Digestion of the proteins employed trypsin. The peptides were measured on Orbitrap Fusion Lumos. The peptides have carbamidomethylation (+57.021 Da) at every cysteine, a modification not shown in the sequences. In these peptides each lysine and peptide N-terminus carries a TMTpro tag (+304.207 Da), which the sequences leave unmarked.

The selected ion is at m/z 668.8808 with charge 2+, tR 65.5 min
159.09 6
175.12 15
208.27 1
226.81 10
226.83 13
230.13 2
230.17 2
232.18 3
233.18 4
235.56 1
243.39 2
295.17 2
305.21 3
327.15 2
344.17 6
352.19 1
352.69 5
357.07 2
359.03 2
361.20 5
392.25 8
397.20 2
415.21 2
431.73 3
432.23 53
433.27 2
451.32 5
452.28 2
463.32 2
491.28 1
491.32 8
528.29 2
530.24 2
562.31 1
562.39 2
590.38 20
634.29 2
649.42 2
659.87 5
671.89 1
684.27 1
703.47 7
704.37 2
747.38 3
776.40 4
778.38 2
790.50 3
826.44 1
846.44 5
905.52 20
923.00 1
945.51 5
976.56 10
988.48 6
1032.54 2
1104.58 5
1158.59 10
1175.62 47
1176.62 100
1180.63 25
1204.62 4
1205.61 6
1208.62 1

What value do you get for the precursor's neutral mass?
Computed: 1335.747 Da. Method: (m/z − 1.00728) × 2.

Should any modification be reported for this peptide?
No modifications to list.

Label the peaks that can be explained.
{"175.12": "y1", "361.20": "y2", "432.23": "y3", "634.29": "y5", "747.38": "y6", "846.44": "y7", "945.51": "y8", "392.25": "b1", "491.32": "b2", "590.38": "b3", "703.47": "b4", "790.50": "b5", "905.52": "b6", "976.56": "b7", "344.17": "y2-17", "415.21": "y3-17", "530.24": "y4-17", "463.32": "a2", "562.39": "a3", "659.87": "precursor-18^2", "159.09": "imm(W)", "305.21": "whole tag"}

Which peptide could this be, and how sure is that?
SVVISDAWR
P(correct): 0.99
Further peaks fit a co-eluting peptide: FHDWQPDFTPANAR, charge 3, m/z 669.33; its peaks: y5 528.29, b3 704.37, y7 776.40, y9 988.48